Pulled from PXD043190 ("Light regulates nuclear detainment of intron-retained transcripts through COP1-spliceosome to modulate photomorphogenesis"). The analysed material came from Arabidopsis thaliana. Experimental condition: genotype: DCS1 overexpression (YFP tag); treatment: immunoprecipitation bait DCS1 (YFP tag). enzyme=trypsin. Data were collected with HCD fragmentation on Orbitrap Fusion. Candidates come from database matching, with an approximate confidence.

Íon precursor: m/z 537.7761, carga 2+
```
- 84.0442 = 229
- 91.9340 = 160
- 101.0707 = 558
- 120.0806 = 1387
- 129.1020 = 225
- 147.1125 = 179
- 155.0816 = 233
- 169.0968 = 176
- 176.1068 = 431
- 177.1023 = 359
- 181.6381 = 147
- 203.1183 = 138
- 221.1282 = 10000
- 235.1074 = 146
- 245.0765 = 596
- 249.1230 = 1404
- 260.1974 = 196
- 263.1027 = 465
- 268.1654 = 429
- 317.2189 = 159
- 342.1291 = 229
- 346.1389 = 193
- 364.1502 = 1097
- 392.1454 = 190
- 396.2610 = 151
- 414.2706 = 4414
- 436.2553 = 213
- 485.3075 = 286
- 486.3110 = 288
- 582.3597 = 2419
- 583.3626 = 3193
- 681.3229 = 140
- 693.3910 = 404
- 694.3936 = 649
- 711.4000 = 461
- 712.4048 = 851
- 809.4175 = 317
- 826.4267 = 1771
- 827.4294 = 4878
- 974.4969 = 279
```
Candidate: TFDEPAPGLK - 0.99
Modifications: none
Calculated mass: 1073.5393 Da
Mass error: -1.6 ppm
Specificity: one end was not made by the enzyme
Order not shown by the fragments: T1-F2
Marked peaks:
- imm. E-H2O, 84.0442
- imm. F, 120.0806
- y1-H2O, 129.1020
- y1, 147.1125
- PG internal, 155.0816
- PA internal, 169.0968
- a2, 221.1282
- FD-CO internal, 235.1074
- DE internal, 245.0765
- b2, 249.1230
- y2, 260.1974
- FD internal, 263.1027
- PGL internal, 268.1654
- y3, 317.2189
- DEP internal, 342.1291
- b3-H2O, 346.1389
- b3, 364.1502
- FDE internal, 392.1454
- y4-H2O, 396.2610
- y4, 414.2706
- PAPGL internal, 436.2553
- y5, 485.3075
- y6, 582.3597
- y7-H2O, 693.3910
- y7, 711.4000
- y8, 826.4267